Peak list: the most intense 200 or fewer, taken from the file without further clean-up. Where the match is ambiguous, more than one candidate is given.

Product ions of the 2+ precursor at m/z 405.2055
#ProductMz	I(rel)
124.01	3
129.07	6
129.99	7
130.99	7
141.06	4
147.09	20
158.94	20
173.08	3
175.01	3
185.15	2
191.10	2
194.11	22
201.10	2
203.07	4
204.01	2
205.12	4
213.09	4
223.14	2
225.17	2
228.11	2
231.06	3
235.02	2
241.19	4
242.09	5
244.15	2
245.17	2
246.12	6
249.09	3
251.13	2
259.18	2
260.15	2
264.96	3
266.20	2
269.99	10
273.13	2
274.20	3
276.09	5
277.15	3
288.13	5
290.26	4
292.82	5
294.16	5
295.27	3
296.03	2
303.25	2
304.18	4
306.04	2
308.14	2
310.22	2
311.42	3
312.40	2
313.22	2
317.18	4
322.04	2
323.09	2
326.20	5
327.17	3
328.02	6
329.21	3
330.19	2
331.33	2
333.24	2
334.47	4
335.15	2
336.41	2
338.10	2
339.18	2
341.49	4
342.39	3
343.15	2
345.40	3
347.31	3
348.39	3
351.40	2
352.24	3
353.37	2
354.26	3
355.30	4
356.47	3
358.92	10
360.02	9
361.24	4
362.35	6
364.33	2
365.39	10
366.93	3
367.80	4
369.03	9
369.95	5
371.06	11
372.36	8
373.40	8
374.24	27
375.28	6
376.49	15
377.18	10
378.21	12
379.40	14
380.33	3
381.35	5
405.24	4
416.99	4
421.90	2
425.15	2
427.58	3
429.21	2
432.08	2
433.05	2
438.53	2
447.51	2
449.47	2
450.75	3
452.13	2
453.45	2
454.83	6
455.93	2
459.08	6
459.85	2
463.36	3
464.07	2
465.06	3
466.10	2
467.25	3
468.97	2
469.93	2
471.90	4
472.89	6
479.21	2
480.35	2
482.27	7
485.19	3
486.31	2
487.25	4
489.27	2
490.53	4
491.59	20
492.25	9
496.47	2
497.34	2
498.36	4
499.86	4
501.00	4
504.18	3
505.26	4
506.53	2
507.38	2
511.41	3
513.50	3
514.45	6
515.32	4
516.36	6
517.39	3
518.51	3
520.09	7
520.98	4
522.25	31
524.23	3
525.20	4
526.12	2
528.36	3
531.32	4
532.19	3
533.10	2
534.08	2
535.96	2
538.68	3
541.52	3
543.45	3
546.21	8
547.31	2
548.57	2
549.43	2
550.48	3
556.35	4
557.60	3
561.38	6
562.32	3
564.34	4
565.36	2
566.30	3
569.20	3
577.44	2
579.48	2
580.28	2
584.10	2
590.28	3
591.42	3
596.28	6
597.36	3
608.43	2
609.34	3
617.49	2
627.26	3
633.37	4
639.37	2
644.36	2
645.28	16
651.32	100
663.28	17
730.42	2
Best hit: GTEEFVK (confidence 0.98)
Modifications: none
Molecular formula: C36H56N8O13
Calculated mass: 808.3967 Da
Bond coverage: 5 of 6
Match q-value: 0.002
Precursor neutral mass: 808.396 Da
Stretches of unproven order: E4-F5
Assigned peaks: y5 at 651.32; y4 at 522.25; b2 at 158.94; y1 at 147.09; b6 at 663.28; b6-H2O at 645.28; y6^2 at 377.18; b5-H2O at 546.21; y2 at 246.12; b3 at 288.13; b2-H2O at 141.06; b5-H2O M+1 at 547.31

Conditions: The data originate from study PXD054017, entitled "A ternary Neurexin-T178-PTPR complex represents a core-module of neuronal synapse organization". Species listed for the study: Mus musculus and Rattus norvegicus. Proteolytic enzyme: trypsin. Low-resolution MS/MS; allow 0.5 m/z on fragment masses.